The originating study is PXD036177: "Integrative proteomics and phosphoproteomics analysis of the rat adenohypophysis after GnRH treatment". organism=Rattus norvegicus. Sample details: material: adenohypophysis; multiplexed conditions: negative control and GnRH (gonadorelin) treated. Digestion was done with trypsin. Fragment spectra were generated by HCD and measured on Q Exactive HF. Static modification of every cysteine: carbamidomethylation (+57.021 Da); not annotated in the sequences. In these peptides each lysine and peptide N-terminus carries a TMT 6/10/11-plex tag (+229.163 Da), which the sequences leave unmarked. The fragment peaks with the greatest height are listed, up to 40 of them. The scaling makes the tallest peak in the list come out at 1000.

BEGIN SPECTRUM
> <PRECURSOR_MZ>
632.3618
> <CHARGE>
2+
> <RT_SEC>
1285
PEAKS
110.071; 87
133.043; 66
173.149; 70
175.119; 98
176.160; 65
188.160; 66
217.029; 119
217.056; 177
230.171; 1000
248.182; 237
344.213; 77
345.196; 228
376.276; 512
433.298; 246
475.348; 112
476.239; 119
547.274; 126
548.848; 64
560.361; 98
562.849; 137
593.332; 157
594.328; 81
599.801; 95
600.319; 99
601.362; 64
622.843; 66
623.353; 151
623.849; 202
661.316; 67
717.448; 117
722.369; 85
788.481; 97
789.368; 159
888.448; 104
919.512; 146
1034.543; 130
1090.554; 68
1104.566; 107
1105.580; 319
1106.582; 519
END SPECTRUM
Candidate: DMANQVK
Reliability: very strong, 99%
Modified residues: only the fixed ones
Formula: C48[13C]8H96N12[15N]2O16S
Mass error: +2.5 ppm
Explained intensity: 48%
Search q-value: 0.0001
Organism: Rattus norvegicus
Order taken from the database: none
Identified fragments:
mz,ion
230.171,tag ion
345.196,b1
376.276,y1
475.348,y2
476.239,b2
547.274,b3
623.353,prec-H2O++
623.849,prec-NH3++
661.316,b4
717.448,y4
788.481,y5
789.368,b5
888.448,b6
919.512,y6